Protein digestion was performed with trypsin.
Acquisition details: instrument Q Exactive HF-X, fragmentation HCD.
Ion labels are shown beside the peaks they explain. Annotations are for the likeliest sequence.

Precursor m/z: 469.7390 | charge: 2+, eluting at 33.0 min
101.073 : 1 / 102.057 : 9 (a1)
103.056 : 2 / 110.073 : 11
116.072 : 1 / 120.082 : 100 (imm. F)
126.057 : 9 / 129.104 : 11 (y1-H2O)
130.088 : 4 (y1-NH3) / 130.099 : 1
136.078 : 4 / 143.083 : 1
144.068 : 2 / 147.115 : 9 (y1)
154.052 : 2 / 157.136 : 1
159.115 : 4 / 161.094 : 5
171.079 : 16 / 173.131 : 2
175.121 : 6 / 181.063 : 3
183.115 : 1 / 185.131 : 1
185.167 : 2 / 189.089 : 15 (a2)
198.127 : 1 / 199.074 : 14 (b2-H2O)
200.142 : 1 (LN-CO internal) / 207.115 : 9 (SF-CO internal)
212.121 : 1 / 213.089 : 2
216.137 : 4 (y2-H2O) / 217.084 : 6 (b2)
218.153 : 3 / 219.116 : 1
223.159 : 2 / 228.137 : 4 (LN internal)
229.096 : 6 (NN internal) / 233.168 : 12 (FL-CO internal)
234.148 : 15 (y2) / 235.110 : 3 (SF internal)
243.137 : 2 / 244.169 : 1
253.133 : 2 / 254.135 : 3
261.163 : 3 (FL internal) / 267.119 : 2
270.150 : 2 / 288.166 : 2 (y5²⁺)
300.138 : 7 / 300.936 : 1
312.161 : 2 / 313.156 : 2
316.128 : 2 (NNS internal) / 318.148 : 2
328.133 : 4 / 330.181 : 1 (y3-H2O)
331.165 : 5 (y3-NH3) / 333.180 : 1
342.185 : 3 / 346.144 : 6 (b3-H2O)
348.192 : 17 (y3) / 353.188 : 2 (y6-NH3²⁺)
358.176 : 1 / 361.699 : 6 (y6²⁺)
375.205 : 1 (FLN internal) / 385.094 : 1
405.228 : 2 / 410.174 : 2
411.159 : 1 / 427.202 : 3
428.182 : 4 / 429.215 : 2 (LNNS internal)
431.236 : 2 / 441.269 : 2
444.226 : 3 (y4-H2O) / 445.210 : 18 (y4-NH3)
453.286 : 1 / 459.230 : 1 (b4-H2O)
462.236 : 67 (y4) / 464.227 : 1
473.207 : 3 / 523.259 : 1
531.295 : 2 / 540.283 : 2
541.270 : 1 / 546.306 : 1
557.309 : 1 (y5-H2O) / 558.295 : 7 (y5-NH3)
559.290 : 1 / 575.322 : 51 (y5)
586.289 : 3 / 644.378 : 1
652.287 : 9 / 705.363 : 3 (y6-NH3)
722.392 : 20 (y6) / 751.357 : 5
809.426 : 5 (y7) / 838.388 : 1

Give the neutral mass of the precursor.
937.463 Da, where the mass equals 2 times (m/z − 1.00728).

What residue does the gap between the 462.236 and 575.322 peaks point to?
Difference 113.086, in line with leucine or isoleucine (L/I) (residue mass 113.084).

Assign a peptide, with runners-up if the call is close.
ESFLNNSK
ID confidence: 0.99
Further peaks fit a co-eluting peptide: TSVGMMDAK/2 at m/z 470.22, with y2 218.153, y3 333.180, y4 464.227, y6 652.287, y7 751.357, y8 838.388